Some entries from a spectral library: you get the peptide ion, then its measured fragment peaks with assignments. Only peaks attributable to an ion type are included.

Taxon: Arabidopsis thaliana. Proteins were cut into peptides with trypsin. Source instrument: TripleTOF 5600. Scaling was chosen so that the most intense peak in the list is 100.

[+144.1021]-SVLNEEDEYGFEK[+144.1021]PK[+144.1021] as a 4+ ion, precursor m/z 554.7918
204.142 = 19 [a1+]
232.139 = 38 [b1+]
291.210 = 45 [y1+]
303.209 = 14 [a2+]
330.733 = 15 [y3++]
331.208 = 58 [b2+]
370.257 = 12 [y2-H2O+]
374.120 = 10 [internal-EED]
386.230 = 11 [y7+++]
388.266 = 100 [y2+]
402.246 = 11 [internal-EK[+144.1021]]
416.305 = 15 [a3+]
444.294 = 59 [b3+]
468.789 = 12 [y5++]
497.304 = 92 [y6++]
558.338 = 78 [b4+]
578.835 = 78 [y7++]
606.339 = 19 [internal-GFEK[+144.1021]]
643.362 = 23 [y8++]
660.469 = 12 [y3+]
687.387 = 61 [b5+]
700.872 = 76 [y9++]
789.498 = 11 [y4+]
816.417 = 9 [b6+]
931.465 = 27 [b7+]
1060.488 = 44 [b8+]
1223.556 = 11 [b9+]
1529.780 = 22 [y10+]
Match confidence: confident, 99%

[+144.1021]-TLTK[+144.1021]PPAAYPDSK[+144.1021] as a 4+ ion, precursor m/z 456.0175
218.159 = 33 [a1+]
246.161 = 17 [b1+]
291.216 = 61 [y1+]
295.664 = 93 [y4++]
360.237 = 15 [y2-H2O+]
378.251 = 57 [y2+]
415.268 = 17 [b5++]
442.285 = 16 [b3-H2O+]
493.277 = 75 [y3+]
499.326 = 30 [b7++]
538.349 = 13 [internal-K[+144.1021]PPA]
572.317 = 21 [y4-H2O+]
590.323 = 98 [y4+]
616.374 = 60 [b9++]
714.485 = 13 [b4-H2O+]
1068.659 = 100 [b8+]
Match confidence: confident, 99%

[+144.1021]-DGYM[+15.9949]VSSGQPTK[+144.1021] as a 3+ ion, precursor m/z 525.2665
245.157 = 16 [y3++]
260.132 = 11 [b1+]
291.209 = 36 [y1+]
374.246 = 6 [y2-H2O+]
392.262 = 18 [y2+]
452.223 = 29 [a3+]
471.303 = 9 [y3-H2O+]
480.220 = 36 [b3+]
489.314 = 100 [y3+]
627.255 = 28 [b4+]
726.330 = 9 [b5+]
795.351 = 5 [b6-H2O+]
813.362 = 12 [b6+]
848.460 = 5 [y7+]
882.378 = 9 [b7-H2O+]
900.378 = 7 [b7+]
957.406 = 6 [b8+]
1085.467 = 18 [b9+]
Match confidence: confident, 99%

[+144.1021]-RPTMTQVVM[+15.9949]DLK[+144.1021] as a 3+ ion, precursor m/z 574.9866
291.209 = 98 [y1+]
404.305 = 49 [y2+]
430.234 = 39 [b6++]
479.765 = 37 [b7++]
519.331 = 75 [y3+]
529.305 = 25 [b8++]
553.660 = 39 [prec-CH4SO+++]
568.995 = 28 [prec-H2O+++]
602.367 = 100 [y4-CH4SO+]
630.360 = 27 [b4+]
660.346 = 27 [b10++]
666.366 = 70 [y4+]
701.435 = 63 [y5-CH4SO+]
702.869 = 24 [y11-H2O++]
713.406 = 53 [b5-H2O+]
731.403 = 20 [b5+]
859.452 = 68 [b6+]
864.514 = 20 [y6+]
958.535 = 43 [b7+]
1204.648 = 36 [b9+]
Match confidence: confident, 99%

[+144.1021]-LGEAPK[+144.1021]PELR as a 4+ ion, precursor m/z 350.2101
145.111 = 9 [whole tag]
258.194 = 12 [b1+]
271.172 = 6 [y2-NH3+]
288.198 = 38 [y2+]
295.186 = 9 [y6+++]
315.220 = 14 [b2+]
393.754 = 11 [y5++]
399.231 = 6 [y3-H2O+]
416.257 = 28 [a3+]
417.239 = 19 [y3+]
433.779 = 4 [b6-H2O++]
442.777 = 28 [b6++]
444.255 = 100 [b3+]
469.285 = 7 [y7-NH3++]
496.279 = 5 [y4-H2O+]
497.273 = 22 [y4-NH3+]
514.293 = 94 [y4+]
786.496 = 1 [y5+]
883.547 = 90 [y6+]
Match confidence: confident, 99%